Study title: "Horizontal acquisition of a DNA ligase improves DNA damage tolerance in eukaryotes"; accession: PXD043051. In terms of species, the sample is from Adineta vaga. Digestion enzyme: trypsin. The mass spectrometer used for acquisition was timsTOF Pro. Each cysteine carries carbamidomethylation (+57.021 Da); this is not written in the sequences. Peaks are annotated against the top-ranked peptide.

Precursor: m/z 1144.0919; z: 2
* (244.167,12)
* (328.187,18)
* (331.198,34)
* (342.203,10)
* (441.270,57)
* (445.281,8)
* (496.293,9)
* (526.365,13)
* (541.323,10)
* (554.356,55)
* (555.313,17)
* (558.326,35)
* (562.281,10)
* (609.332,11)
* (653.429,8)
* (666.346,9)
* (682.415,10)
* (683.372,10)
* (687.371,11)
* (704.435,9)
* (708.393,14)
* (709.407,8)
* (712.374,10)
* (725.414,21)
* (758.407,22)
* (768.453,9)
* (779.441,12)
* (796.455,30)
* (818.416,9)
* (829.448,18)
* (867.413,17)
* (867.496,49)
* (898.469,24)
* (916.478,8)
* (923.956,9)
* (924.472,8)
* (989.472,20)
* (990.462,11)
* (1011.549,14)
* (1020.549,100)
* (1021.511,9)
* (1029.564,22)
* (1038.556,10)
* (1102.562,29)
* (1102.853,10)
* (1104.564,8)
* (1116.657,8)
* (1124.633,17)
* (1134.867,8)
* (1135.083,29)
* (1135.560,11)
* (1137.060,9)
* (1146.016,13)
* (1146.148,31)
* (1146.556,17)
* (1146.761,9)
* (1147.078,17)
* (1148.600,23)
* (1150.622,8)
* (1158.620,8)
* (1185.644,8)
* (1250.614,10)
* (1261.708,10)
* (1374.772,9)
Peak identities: 244.167 y2 +PK; 331.198 y3 +S; 558.326 y5 +NL; 687.371 y6 +E; 758.407 y7 +A; 829.448 y8 +A; 989.472 y9 +C; 1102.562 y10 +L; 867.413 y17²⁺; 923.956 y18²⁺ +I; 328.187 b3 +LDV; 441.270 b4 +L; 554.356 b5 +I; 725.414 b7 +NG; 796.455 b8 +A; 867.496 b9 +A; 1038.556 b11 +GN; 1185.644 b12 +F; 708.393 b7-NH3; 779.441 b8-NH3; 1020.549 b11-H2O; 1021.511 b11-NH3; 526.365 a5; 1135.083 precursor-H2O²⁺; 1135.560 precursor-NH3²⁺
ID: LDVLINGAAGNFLCAAENLSPK
Match confidence: confident, 99%
Could also be: none found
Modifications: only the fixed ones | Precursor mass error: +0.6 ppm | Intensity explained: 58% | Bond coverage: 15 of 21 | Residues the ladder does not order: L1-V3, N6-G7, G10-N11, N18-L19, P21-K22